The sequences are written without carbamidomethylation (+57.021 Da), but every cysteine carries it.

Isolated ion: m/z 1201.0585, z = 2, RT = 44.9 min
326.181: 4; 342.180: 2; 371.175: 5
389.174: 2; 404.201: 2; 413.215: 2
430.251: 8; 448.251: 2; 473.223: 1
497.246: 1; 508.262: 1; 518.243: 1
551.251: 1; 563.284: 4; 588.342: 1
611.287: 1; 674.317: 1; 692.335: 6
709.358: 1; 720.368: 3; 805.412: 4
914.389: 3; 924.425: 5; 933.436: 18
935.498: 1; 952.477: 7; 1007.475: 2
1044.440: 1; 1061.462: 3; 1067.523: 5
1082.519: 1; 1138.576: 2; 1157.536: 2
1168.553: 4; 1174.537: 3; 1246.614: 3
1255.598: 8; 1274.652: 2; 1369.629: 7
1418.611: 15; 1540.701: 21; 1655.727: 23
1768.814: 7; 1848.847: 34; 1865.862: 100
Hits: {"GLMSFPLDGNNSTDFIEDW(+15.99)VK": 0.75}
Precursor neutral mass: 2400.102 Da
Peak annotations: y3 +W(+15.99)VK 448.25, y4 +D 563.28, y5 +E 692.34, y6 +I 805.41, y7 +F 952.48, y8 +D 1067.52, y9 +T 1168.55, y10 +S 1255.60, y11 +N 1369.63, y13 +GN 1540.70, y14 +D 1655.73, y15 +L 1768.81, y16 +P 1865.86, y16(2+) 933.44, y5-H2O 674.32, y16-NH3 1848.85, y16-H2O(2+) 924.43, b4-H2O 371.18, b5-H2O 518.24

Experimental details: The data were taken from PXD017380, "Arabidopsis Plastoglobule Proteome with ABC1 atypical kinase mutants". The biological source of the sample is Arabidopsis thaliana. Sample details: strain: Col-0; time: 2.5 weeks growth; medium: soil, 16 hour photoperiod. The sample was digested using trypsin. MS instrument: Q Exactive.